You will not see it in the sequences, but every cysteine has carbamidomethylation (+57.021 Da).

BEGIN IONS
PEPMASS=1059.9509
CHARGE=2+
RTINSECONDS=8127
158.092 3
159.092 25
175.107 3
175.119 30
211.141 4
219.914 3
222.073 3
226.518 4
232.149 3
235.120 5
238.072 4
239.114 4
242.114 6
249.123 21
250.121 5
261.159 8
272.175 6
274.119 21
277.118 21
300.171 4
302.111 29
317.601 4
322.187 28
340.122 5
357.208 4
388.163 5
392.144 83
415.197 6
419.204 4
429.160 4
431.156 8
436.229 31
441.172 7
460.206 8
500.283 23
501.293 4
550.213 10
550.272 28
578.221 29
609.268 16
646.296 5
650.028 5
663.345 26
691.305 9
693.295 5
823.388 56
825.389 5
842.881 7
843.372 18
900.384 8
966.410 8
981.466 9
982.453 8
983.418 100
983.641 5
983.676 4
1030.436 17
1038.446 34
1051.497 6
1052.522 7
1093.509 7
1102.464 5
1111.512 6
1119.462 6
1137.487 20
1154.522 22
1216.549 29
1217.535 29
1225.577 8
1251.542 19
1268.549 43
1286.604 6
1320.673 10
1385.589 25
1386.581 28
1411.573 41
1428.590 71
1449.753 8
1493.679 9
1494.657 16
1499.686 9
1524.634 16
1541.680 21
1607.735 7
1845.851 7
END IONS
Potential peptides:
* FEDWLCNK(carb)CCLNNFR	confident
Molecular formula: C90H131N27O27S3
Error: +0.1 ppm
Backbone bonds with an ion: 12 of 14
Protein: RNA-binding protein 5 (RBM5, P52756)
Location: 182-196
Organism: Homo sapiens
Stretches of unproven order: F1-E2, C10-L11
Fragment matches: y1 (175.12), y2 (322.19), y3 (436.23), y4 (550.27), y6 (823.39), y7 (983.42), y8 (1154.52), y9 (1268.55), y10 (1428.59), y11 (1541.68), b2 (277.12), b3 (392.14), b4 (578.22), b5 (691.31), y1-NH3 (158.09), y3-NH3 (419.20), y8-NH3 (1137.49), y9-NH3 (1251.54), y10-NH3 (1411.57), y11-NH3 (1524.63), b8-NH3 (1119.46), a2 (249.12), internal WL-CO (272.18), internal LC (274.12), internal WL (300.17), internal DW (302.11), internal LCN (388.16), internal DWL (415.20), internal EDW (431.16), imm. W (159.09)

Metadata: The sample analysed here came from Homo sapiens. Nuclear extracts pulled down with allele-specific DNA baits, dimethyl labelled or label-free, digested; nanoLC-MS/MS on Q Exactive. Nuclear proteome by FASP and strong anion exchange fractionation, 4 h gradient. Recorded for this sample: strain: LoVo. The enzyme used for digestion was trypsin. The data were collected using HCD fragmentation.